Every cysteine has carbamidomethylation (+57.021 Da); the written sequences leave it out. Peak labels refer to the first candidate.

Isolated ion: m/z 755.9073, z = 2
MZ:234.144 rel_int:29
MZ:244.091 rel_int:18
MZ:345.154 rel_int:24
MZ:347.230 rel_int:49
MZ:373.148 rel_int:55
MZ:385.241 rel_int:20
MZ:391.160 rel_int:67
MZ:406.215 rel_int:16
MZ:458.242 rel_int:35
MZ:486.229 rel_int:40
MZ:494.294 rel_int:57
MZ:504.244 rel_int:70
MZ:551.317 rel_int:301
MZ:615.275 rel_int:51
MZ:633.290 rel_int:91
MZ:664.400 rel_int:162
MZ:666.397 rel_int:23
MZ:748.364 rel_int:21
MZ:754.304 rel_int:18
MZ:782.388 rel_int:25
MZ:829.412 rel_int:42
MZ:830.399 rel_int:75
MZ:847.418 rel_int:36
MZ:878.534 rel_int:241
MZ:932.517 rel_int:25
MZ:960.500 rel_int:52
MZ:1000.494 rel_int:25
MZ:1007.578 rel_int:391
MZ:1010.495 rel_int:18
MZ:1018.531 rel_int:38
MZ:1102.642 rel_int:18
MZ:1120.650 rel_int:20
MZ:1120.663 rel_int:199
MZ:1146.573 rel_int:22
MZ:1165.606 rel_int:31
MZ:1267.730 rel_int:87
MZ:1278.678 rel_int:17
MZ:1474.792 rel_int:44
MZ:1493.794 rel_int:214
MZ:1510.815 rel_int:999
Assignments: 234.144 y2 +SK | 347.230 y3 +I | 494.294 y4 +F | 551.317 y5 +G | 664.400 y6 +L | 878.534 y7 +K(+86.04) | 1007.578 y8 +E | 1120.663 y9 +I | 1267.730 y10 +F | 244.091 b2 +EN | 391.160 b3 +F | 504.244 b4 +I | 633.290 b5 +E | 847.418 b6 +K(+86.04) | 960.500 b7 +L | 1102.642 y9-H2O | 373.148 b3-H2O | 486.229 b4-H2O | 615.275 b5-H2O | 829.412 b6-H2O | 830.399 b6-NH3 | 1000.494 b8-NH3 | 1146.573 b9-H2O | 1510.815 precursor | 385.241 int K(+86.04)LG
Peptide: ENFIEK(+86.04)LGFISK [90%]
Monoisotopic mass: 1509.8079 Da
Precursor mass error: -5.2 ppm
Cleavages seen: 9 of 11
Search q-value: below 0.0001
Species: Mus musculus

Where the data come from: Species sampled: Mus musculus. Experimental condition: material: kidney. Protease for the digest: trypsin. The instrument used was timsTOF Pro. The software merged each recognised isotope cluster into one peak at charge 1.